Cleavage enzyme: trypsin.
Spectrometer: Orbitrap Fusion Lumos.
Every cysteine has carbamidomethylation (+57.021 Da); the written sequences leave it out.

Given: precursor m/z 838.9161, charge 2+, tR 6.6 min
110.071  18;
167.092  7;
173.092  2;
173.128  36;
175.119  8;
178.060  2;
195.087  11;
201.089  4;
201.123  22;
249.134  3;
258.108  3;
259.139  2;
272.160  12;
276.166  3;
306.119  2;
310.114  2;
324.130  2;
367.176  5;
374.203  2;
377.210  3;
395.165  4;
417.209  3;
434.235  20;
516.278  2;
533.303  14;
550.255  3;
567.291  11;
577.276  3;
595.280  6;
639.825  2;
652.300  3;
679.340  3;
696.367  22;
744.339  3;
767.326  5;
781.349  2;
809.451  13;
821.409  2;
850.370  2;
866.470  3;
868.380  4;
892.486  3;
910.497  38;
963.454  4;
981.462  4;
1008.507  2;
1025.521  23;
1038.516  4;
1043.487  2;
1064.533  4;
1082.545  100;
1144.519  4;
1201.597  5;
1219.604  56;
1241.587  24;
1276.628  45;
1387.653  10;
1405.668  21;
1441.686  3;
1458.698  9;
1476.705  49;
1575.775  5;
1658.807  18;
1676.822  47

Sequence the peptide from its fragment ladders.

The precursor ion (m/z 838.9161, charge 2+) has a neutral mass of 1675.818 Da.

With water plus a proton (19.018) as the starting point, the y ladder from the C-terminus reads:
y1 175.119: +156.101 = R
y2 276.166: +101.047 = T
y3 377.210: +101.044 = T
y4 434.235: +57.025 = G
y5 533.303: +99.068 = V
y6 696.367: +163.064 = Y
y7 809.451: +113.084 = L/I
y8 910.497: +101.046 = T
y9 1025.521: +115.024 = D
y10 1082.545: +57.024 = G
y11 1219.604: +137.059 = H
y12 1276.628: +57.024 = G
y13 1405.668: +129.040 = E
y14 1476.705: +71.037 = A
y15 1575.775: +99.070 = V
Spacing between the final y ion and MH+: 101.05 = T

b series (read from the N-terminus; start 1.007, a proton):
b2 201.123: +200.116 = possibly L/I + S, or T + V (order not shown)
b3 272.160: +71.037 = A
b? 595.280: +323.120 = possibly H + W (order not shown)
b? 652.300: +57.020 = G
b? 767.326: +115.026 = D
b? 868.380: +101.054 = T
b? 981.462: +113.082 = L/I
b? 1144.519: +163.057 = Y

The match is TVAEGHGDTLYVGTTR (calculated mass 1675.817 Da). The ladders do not distinguish L from I.

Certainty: confident
Annotation:
1082.545,y10
1219.604,y11
1476.705,y14
1676.822,precursor
1276.628,y12
910.497,y8
173.128,a2
1025.521,y9
201.123,b2
696.367,y6
1405.668,y13
434.235,y4
110.071,imm H
533.303,y5
809.451,y7
272.160,b3
195.087,internal GH
567.291,a6
1387.653,y13-H2O
1458.698,y14-H2O
175.119,y1
167.092,internal GH-CO
595.280,b6
1575.775,y15
1201.597,y11-H2O
767.326,b8
981.462,b10
1064.533,y10-H2O
395.165,internal AEGH
963.454,b10-H2O
868.380,b9
1144.519,b11
652.300,b7
258.108,internal AEG
377.210,y3
276.166,y2
417.209,y4-NH3
577.276,b6-H2O
892.486,y8-H2O
679.340,y6-NH3
259.139,y2-NH3
310.114,internal HGD
850.370,b9-H2O
324.130,internal EGH
1008.507,y9-NH3
516.278,y5-NH3
306.119,internal EGH-H2O